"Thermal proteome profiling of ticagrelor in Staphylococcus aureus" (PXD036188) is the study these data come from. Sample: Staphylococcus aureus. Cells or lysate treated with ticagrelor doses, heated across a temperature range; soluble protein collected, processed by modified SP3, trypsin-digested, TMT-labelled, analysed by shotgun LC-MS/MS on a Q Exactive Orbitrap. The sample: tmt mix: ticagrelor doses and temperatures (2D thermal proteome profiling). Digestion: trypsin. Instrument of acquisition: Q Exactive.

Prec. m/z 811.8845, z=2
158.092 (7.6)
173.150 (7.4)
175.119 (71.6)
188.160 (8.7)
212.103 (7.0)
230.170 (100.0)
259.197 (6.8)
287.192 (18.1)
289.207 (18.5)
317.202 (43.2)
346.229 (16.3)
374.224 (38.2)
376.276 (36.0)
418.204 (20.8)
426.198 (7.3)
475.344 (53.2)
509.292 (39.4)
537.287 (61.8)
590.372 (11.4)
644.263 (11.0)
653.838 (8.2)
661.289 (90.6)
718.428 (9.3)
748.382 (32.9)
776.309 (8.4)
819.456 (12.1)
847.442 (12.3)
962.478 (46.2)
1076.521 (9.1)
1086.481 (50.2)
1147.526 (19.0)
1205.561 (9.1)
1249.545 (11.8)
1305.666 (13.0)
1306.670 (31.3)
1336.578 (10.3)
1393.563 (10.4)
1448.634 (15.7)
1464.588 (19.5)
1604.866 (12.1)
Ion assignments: {"175.12": "y1", "418.20": "y3", "661.29": "y5", "776.31": "y6", "1086.48": "y9", "1249.55": "y10", "1336.58": "y11", "287.19": "b1", "374.22": "b2", "537.29": "b3", "748.38": "b5", "962.48": "b7", "1076.52": "b8", "1205.56": "b9", "158.09": "y1-NH3", "644.26": "y5-NH3", "259.20": "a1", "346.23": "a2", "509.29": "a3", "212.10": "PN internal", "426.20": "PNVD internal", "230.17": "cleaved tag"}
Potential peptides:
1) (tmt)-GSYPNVDNEQDR (0.99)
Formula: C64[13C]4H104N19[15N]O26
Cleavages seen: 9 of 11
Source protein: Putative proline/betaine transporter (proP, Q99W36)
Location: 436-447
Order taken from the database: P4-N5, Q10-D11